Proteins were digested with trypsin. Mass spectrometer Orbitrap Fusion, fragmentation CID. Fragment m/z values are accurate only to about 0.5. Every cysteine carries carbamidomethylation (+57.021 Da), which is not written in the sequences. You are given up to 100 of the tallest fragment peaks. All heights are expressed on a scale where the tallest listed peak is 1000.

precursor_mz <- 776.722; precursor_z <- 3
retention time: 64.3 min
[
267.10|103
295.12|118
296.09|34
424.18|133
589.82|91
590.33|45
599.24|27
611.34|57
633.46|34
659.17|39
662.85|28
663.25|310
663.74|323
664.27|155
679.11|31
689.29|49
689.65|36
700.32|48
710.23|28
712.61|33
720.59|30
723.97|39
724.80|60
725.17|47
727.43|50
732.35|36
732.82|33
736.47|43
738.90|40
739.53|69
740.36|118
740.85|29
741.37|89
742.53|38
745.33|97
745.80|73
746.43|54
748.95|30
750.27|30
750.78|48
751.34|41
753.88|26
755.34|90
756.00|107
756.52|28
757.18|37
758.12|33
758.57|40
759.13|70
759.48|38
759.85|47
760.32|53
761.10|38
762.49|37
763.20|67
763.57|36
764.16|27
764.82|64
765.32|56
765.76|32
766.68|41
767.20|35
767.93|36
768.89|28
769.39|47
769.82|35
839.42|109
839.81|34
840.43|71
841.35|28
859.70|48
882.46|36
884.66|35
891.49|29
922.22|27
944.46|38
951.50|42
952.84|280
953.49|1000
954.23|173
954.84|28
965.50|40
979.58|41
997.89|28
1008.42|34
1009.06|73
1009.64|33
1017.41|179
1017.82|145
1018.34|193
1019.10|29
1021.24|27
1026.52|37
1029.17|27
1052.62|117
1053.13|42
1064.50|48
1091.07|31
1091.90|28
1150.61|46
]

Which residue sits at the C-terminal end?
K, lysine.

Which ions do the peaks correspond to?
a2 = 267.10, b2 = 295.12, b3 = 424.18, y10++ = 589.82, y5 = 611.34, y6 = 740.36, b13++ or b6-H2O = 745.33, y7 = 839.42, b7 = 891.49, y17++ = 952.84, y18++ = 1017.82, y19++ = 1091.07, b10 = 1150.61

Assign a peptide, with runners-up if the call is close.
FFEPEIKGDSPELVEYIGMK
Confidence in the match: 99%
Alternatives: nothing close

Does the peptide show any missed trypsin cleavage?
It contains 1, located after K7.

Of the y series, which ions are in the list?
y5, y6, y7, y10, y17, y18 and y19.

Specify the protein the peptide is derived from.
NAD(P)-binding Rossmann-fold superfamily protein (At4g18810, F4JRN8), residues 218 to 237; number of other genes with the same peptide: 1.